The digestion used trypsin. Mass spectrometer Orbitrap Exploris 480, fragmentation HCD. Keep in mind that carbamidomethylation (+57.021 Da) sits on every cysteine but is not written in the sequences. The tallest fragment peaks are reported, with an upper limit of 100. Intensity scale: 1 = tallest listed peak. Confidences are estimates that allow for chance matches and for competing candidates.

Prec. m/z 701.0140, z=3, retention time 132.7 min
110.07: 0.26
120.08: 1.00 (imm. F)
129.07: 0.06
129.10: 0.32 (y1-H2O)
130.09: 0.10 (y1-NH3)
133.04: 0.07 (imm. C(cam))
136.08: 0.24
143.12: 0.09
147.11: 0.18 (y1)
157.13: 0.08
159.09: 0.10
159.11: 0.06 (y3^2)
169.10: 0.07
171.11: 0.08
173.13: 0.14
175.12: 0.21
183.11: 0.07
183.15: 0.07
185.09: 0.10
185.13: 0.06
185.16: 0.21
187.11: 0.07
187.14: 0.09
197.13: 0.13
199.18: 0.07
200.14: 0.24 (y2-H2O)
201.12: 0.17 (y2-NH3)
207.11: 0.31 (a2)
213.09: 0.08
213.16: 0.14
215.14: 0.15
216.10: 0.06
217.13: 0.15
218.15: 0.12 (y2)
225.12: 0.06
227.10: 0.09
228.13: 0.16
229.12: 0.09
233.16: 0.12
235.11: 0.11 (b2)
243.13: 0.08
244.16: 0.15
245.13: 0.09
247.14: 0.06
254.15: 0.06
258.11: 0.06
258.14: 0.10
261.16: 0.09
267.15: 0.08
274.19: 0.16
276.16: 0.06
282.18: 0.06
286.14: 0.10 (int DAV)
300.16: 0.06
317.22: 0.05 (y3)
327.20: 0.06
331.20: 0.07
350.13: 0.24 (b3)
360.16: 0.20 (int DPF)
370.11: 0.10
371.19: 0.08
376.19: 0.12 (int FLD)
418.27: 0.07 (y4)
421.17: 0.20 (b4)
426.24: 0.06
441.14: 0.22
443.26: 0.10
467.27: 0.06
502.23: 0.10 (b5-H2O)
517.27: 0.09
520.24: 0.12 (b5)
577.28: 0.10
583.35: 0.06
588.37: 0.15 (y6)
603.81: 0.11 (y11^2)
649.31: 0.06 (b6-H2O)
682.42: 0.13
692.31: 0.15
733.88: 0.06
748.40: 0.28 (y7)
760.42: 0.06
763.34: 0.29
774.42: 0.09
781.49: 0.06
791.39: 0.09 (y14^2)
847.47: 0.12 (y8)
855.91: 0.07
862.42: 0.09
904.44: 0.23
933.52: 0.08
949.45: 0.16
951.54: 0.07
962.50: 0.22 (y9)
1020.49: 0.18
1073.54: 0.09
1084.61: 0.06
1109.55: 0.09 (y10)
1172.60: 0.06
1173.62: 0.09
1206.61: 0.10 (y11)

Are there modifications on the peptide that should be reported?
No modification to report.

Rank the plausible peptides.
SFDAVFLDPFDVCGLTVAK (prob. 0.99)

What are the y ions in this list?
y1, y2, y3, y4, y6, y7, y8, y9, y10, y11 and y14.

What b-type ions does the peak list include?
b2, b3, b4 and b5.

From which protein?
UDP-glucuronosyltransferase 1A7 (Ugt1a7, Q6ZQM8), residues 142 to 160.